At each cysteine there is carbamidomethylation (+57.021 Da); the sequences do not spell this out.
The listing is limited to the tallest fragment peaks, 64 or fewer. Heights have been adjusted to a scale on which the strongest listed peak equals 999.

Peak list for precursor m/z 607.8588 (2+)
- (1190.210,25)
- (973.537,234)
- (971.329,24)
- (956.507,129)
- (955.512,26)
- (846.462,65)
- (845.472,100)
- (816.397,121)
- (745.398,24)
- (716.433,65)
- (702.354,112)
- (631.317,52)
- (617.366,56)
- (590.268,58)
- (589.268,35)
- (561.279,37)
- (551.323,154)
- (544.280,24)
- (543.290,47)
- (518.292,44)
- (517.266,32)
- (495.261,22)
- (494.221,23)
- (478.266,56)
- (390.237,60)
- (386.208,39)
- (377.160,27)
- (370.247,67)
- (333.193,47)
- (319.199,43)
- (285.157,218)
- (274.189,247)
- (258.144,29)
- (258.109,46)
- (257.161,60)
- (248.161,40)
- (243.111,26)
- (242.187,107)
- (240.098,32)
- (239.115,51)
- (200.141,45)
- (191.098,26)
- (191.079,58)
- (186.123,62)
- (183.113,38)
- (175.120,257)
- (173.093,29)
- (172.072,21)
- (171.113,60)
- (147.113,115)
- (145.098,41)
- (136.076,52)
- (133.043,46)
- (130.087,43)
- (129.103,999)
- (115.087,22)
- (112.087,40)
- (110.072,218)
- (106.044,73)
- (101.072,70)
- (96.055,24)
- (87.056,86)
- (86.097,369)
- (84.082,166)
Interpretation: IKQEVVQAATK (0.99)
Modified residues: none; Chemical formula: C53H95N15O17; Theoretical neutral mass: 1213.7030 Da; Error: +0.0 ppm; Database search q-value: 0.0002; Stretches of unproven order: none
What each peak is: 147.113 y1, 248.161 y2, 319.199 y3, 390.237 y4, 518.292 y5, 617.366 y6, 716.433 y7, 845.472 y8, 973.537 y9, 551.323 y10^2+, 242.187 b2, 370.247 b3, 129.103 y1-18, 130.087 y1-17, 955.512 y9-18, 956.507 y9-17, 478.266 y9-18^2+, 386.208 internal-KQE, 84.082 imm(K-17), 86.097 imm(L/I), 101.072 imm(Q)

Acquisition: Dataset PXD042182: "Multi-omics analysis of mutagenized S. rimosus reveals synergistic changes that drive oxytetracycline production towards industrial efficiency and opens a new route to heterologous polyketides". The sample comes from Streptomyces rimosus subsp. rimosus. The sample: material: cells. Enzyme: trypsin. The instrument used was Q Exactive HF. Note that fragments of known charge are reported as if singly charged.